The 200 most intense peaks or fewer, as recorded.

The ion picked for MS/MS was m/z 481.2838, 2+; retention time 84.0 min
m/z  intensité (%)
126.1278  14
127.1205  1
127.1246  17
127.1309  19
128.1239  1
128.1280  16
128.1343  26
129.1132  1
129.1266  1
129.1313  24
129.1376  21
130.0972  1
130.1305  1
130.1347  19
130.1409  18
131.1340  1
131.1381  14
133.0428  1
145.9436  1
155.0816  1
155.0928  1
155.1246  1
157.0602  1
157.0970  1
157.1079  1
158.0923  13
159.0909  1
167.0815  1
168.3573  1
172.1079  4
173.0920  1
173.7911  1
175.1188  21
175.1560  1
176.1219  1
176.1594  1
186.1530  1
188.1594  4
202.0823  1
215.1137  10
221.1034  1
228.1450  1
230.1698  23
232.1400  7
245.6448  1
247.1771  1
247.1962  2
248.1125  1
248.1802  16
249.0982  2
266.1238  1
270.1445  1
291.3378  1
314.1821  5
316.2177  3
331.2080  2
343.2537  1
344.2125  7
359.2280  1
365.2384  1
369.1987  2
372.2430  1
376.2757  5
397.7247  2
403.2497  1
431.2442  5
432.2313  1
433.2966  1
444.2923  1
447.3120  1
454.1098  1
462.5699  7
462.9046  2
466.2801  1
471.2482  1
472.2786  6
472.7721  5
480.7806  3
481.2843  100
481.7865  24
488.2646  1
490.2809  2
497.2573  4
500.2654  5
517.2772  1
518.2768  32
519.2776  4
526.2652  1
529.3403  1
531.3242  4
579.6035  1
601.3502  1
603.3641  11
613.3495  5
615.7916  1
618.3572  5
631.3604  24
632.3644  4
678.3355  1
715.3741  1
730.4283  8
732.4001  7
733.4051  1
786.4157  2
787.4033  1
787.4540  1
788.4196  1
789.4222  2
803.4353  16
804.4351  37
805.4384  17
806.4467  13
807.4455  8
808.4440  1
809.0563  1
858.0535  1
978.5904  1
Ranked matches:
1. (tmt)-NSSIVGR (almost certain)
Modified residues: a TMT 6/10/11-plex tag on the N-terminus
Elemental formula: C37[13C]4H73N12[15N]O13
Monoisotopic mass: 960.5555 Da
Intensity explained: 73%
Bonds covered: 6 of 6
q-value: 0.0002
Measured neutral mass: 960.553 Da
Peak annotations: 126.1278 = reporter; 127.1205 = reporter; 127.1246 = reporter; 127.1309 = reporter; 128.1239 = reporter; 128.1280 = reporter; 128.1343 = reporter; 129.1132 = R immonium; 129.1266 = reporter; 129.1313 = reporter; 129.1376 = reporter; 130.1305 = reporter; 130.1347 = reporter; 130.1409 = reporter; 131.1340 = reporter; 131.1381 = reporter; 157.0970 = VG internal; 157.1079 = y1-H2O; 158.0923 = y1-NH3; 175.1188 = y1; 176.1219 = y1 isotope; 215.1137 = y2-NH3; 230.1698 = tag ion; 232.1400 = y2; 314.1821 = y3-NH3; 316.2177 = a1; 331.2080 = y3; 344.2125 = b1; 403.2497 = a2; 431.2442 = b2; 444.2923 = y4; 472.2786 = precursor-H2O 2+; 472.7721 = precursor-NH3 2+; 481.2843 = precursor 2+; 481.7865 = precursor 2+ isotope; 490.2809 = a3; 500.2654 = b3-H2O; 518.2768 = b3; 519.2776 = b3 isotope; 531.3242 = y5; 603.3641 = a4; 613.3495 = b4-H2O; 618.3572 = y6; 631.3604 = b4; 632.3644 = b4 isotope; 730.4283 = b5; 787.4540 = b6

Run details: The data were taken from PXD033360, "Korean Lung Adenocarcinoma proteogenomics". Material from Homo sapiens was analysed. Conditions of this sample: material: lung tissue; clinical group: never-smoker lung adenocarcinoma without EGFR or ALK alteration; extract: tryptic peptides, high-pH reversed-phase fraction, global proteome; fraction: 10. Cleaved with trypsin. Acquisition details: instrument Q Exactive, fragmentation HCD.